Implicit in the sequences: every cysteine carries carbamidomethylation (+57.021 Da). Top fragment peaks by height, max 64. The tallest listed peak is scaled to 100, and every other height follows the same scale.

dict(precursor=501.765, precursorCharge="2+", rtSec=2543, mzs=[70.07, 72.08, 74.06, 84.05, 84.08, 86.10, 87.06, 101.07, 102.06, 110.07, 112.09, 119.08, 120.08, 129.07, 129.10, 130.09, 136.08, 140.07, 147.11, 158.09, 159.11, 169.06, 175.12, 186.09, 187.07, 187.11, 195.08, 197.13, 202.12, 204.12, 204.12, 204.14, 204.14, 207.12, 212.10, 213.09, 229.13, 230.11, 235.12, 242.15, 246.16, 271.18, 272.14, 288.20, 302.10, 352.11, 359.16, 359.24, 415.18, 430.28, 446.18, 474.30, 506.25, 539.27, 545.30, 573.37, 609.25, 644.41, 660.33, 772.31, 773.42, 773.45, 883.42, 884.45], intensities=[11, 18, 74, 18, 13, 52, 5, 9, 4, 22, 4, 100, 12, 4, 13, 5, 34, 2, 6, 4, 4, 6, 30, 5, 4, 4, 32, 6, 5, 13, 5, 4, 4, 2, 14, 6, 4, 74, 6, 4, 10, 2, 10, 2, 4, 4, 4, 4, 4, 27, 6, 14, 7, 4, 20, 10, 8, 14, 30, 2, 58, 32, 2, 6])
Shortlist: {"TQLDDAIAR": 0.99}
Chemical formula: C41H71N13O16 | Monoisotopic mass: 1001.5142 Da | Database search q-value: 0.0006 | Residues the ladder does not order: T1-Q2
Annotation: 74.06 -> a1, 84.05 -> imm Q-NH3, 86.10 -> imm L/I, 101.07 -> imm Q, 112.09 -> imm R-NH3, 158.09 -> y1-NH3, 175.12 -> y1, 187.07 -> int. DA, 202.12 -> a2, 212.10 -> b2-H2O, 213.09 -> b2-NH3, 229.13 -> y2-NH3, 230.11 -> b2, 242.15 -> int. QL, 246.16 -> y2, 302.10 -> int. DDA, 359.24 -> y3, 415.18 -> int. LDDA, 430.28 -> y4, 545.30 -> y5, 660.33 -> y6, 773.42 -> y7, 884.45 -> y8-NH3

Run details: The sample was digested using trypsin. The mass spectrometer used for acquisition was Q Exactive.